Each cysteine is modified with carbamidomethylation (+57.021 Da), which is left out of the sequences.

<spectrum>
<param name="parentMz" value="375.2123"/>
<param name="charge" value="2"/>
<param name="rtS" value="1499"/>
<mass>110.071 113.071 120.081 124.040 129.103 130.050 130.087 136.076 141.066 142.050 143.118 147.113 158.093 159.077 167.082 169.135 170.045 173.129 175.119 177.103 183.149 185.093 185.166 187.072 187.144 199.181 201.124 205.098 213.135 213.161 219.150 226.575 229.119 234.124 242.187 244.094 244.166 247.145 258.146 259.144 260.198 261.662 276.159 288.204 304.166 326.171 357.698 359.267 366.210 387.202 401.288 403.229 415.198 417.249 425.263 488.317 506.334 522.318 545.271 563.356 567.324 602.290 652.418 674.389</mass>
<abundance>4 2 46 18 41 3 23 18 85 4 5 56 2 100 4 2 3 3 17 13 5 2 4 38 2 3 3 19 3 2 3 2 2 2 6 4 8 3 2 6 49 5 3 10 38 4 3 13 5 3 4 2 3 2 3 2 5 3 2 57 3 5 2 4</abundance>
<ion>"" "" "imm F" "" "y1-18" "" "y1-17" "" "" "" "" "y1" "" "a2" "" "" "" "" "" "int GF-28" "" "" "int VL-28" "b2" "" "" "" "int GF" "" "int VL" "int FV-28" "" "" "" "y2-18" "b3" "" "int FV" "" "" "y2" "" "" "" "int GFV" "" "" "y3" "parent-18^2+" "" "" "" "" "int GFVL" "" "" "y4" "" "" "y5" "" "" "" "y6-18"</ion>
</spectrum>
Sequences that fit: {"GEGFVLK": "firm"}
Elemental formula: C35H56N8O10
Error: -2.5 ppm
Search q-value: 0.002
Neutral mass: 748.410 Da
Stretches of unproven order: G1-E2

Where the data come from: The material is from Arabidopsis thaliana. Conditions of this sample: strain: Col-0; genotype: wild type; treatment: 15N metabolic labelling. The digestion used trypsin. The mass spectrometer used was Orbitrap Exploris 240, with HCD as the fragmentation method.